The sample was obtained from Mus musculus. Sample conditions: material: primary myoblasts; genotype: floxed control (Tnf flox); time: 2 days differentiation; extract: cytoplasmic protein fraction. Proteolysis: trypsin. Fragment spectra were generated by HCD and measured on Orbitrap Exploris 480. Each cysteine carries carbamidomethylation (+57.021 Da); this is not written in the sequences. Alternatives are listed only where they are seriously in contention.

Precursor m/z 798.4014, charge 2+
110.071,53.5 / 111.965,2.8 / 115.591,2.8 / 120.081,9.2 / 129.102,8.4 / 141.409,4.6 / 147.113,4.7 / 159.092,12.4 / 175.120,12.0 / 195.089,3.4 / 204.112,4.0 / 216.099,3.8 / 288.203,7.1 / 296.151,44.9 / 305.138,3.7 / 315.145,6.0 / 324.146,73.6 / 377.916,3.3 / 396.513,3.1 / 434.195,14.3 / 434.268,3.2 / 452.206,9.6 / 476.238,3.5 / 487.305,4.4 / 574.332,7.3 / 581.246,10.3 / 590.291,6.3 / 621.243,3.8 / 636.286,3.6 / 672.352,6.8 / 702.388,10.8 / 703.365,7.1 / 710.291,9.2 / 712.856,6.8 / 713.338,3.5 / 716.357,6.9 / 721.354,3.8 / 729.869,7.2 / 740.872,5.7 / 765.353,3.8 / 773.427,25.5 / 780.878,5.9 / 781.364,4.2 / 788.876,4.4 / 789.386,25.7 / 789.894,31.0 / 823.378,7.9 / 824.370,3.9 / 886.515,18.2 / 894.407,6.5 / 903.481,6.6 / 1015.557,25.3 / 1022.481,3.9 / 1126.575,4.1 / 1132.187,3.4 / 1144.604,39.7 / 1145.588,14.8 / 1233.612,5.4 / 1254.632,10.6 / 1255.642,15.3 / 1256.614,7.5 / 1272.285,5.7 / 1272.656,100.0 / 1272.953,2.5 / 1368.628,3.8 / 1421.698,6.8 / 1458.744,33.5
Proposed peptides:
  HWQEELAQSQALR - confident
PTMs: none | Calculated monoisotopic mass: 1594.7852 Da | Precursor error: +1.9 ppm | Explained intensity: 78% | Species: Mus musculus
Interpreted peaks: 175.12: y1, 288.20: y2, 487.31: y4, 574.33: y5, 702.39: y6, 773.43: y7, 886.52: y8, 1015.56: y9, 1144.60: y10, 1272.66: y11, 1458.74: y12, 729.87: y12++, 324.15: b2, 452.21: b3, 581.25: b4, 710.29: b5, 823.38: b6, 894.41: b7, 1022.48: b8, 1421.70: b12, 1126.58: y10-H2O, 1254.63: y11-H2O, 1255.64: y11-NH3, 721.35: y12-NH3++, 434.20: b3-H2O, 296.15: a2, 789.39: precursor-H2O++, 789.89: precursor-NH3++, 216.10: internal QS, 315.15: internal WQ, 110.07: imm(H), 159.09: imm(W)